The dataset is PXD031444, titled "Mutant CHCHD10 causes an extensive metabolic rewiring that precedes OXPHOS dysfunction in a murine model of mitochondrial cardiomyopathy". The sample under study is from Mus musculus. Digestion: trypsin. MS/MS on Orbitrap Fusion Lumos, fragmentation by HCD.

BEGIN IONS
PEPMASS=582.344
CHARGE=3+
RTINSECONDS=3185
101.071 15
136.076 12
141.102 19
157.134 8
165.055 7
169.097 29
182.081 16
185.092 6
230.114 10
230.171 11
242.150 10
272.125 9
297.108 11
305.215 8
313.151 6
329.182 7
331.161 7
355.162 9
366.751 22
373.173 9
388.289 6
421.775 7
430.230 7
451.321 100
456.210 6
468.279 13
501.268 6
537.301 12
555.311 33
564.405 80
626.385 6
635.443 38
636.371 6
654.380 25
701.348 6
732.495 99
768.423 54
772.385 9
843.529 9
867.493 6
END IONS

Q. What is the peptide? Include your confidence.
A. {"GDVTTQVALQPALK[TMTpro]": "99%"}

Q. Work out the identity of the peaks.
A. 451.321 is y1 +K[TMTpro] | 564.405 is y2 +L | 635.443 is y3 +A | 732.495 is y4 +P | 366.751 is y4++ | 272.125 is b3 +GDV | 373.173 is b4 +T | 701.348 is b7 +TQV | 772.385 is b8 +A | 843.529 is y5-NH3 | 355.162 is b4-H2O | 456.210 is b5-H2O | 141.102 is int PA-CO | 169.097 is int PA | 230.114 is int TQ | 242.150 is int LQ | 313.151 is int TTQ-H2O | 329.182 is int TQV | 331.161 is int TTQ | 430.230 is int VTTQ | 101.071 is imm(Q) | 305.215 is whole tag

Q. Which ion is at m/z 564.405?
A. m/z 564.405, ion y2, the last 2 residues (LK), charge 1+.

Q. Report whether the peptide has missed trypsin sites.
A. No missed sites.

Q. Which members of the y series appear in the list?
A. y1, y2, y3 and y4.

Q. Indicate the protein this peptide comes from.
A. Superoxide dismutase [Mn], mitochondrial (Sod2, P09671), residues 76 to 89.